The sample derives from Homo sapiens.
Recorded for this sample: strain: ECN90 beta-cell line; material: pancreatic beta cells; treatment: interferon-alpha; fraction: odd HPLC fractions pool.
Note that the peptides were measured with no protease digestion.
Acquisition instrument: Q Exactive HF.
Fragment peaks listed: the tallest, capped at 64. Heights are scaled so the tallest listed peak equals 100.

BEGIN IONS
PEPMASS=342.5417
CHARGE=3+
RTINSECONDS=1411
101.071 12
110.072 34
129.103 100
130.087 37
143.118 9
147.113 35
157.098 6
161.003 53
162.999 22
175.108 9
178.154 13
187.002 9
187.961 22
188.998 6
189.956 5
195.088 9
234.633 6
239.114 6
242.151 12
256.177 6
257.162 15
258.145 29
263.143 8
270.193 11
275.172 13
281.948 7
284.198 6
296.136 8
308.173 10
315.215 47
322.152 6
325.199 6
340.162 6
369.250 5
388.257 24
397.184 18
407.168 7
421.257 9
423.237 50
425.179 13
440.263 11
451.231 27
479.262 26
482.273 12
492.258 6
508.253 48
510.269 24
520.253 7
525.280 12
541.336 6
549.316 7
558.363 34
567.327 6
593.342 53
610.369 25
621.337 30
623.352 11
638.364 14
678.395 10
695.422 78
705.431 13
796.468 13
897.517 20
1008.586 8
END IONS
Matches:
1) KTTHGILQK, confident, 99%
Modifications: none
Chemical formula: C45H80N14O13
Monoisotopic mass: 1024.6029 Da
Matched intensity: 60%
Backbone bonds with an ion: 8 of 8
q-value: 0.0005
Precursor neutral mass: 1024.603 Da
Annotated peaks: [(147.113, "y1"), (275.172, "y2"), (388.257, "y3"), (558.363, "y5"), (695.422, "y6"), (796.468, "y7"), (897.517, "y8"), (234.633, "b4^2"), (525.280, "b5"), (263.143, "b5^2"), (638.364, "b6"), (129.103, "y1-H2O"), (130.087, "y1-NH3"), (257.162, "y2-H2O"), (258.145, "y2-NH3"), (541.336, "y5-NH3"), (678.395, "y6-NH3"), (157.098, "b3-H2O^2"), (451.231, "b4-NH3"), (508.253, "b5-NH3"), (621.337, "b6-NH3"), (610.369, "a6"), (195.088, "internal HG"), (239.114, "internal TH"), (242.151, "internal LQ"), (284.198, "internal GIL"), (296.136, "internal THG"), (308.173, "internal HGI"), (322.152, "internal TTH-H2O"), (340.162, "internal TTH"), (397.184, "internal TTHG"), (421.257, "internal HGIL"), (101.071, "imm. Q"), (110.072, "imm. H")]